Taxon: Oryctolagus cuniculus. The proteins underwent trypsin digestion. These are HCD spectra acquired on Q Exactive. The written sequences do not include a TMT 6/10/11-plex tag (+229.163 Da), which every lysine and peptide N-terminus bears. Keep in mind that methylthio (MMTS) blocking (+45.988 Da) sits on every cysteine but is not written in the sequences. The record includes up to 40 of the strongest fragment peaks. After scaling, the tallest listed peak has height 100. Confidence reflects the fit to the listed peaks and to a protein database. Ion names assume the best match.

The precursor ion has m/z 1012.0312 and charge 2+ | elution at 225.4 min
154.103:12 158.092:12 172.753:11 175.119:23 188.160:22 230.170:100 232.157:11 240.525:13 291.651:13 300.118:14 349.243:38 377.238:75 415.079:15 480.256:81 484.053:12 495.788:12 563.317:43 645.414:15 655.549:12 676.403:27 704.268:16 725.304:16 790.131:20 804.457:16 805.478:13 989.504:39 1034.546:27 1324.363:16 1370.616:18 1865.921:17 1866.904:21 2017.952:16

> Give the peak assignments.
175.119 is y1+, 480.256 is y4+, 989.504 is y9+, 377.238 is b1+, 563.317 is b2+, 676.403 is b3+, 804.457 is b4+, 1034.546 is b6+, 158.092 is y1-NH3+, 349.243 is a1+, 300.118 is SPD internal, 230.170 is intact tag

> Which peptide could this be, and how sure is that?
FWLQTEPLSPDASFR (99%)

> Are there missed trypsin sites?
Zero missed sites.

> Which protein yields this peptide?
Myomesin 2 (MYOM2, G1T4T6), residues 984 to 998.

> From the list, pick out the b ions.
b1, b2, b3, b4 and b6.

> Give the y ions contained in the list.
y1, y4 and y9.